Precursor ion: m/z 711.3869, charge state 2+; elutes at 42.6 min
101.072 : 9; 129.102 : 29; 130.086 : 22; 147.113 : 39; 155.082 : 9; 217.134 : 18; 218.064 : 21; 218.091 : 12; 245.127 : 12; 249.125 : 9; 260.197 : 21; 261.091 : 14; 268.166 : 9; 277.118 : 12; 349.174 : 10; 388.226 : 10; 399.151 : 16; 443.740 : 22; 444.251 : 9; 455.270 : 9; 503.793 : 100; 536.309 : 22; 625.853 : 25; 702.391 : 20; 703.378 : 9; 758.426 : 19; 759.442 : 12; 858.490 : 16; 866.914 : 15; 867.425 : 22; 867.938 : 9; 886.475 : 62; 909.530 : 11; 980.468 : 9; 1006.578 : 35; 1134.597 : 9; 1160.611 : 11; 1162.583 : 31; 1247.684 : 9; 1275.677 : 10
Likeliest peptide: SRVTLSNQP(ox)YIK
How sure: 0.40
Lower-ranked matches: none of these 0.60
Precursor neutral mass: 1420.759 Da
What each peak is:
- 147.113: y1
- 260.197: y2
- 536.309: y4
- 886.475: b8
- 443.740: b8^2
- 1162.583: b10
- 1275.677: b11
- 129.102: y1-18
- 130.086: y1-17
- 1134.597: a10
- 702.391: parent-18^2
- 101.072: immonium Q

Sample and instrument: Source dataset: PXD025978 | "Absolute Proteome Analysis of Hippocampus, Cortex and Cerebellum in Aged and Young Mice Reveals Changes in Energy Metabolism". The origin of the sample is Mus musculus. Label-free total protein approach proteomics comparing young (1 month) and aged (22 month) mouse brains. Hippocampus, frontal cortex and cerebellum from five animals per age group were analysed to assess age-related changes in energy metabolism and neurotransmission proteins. Sample details: strain: C57BL/10J; extract: SDS lysate, MED FASP LysC and trypsin digest. Peptides were generated by digestion with trypsin. Instrument: Q Exactive HF, HCD.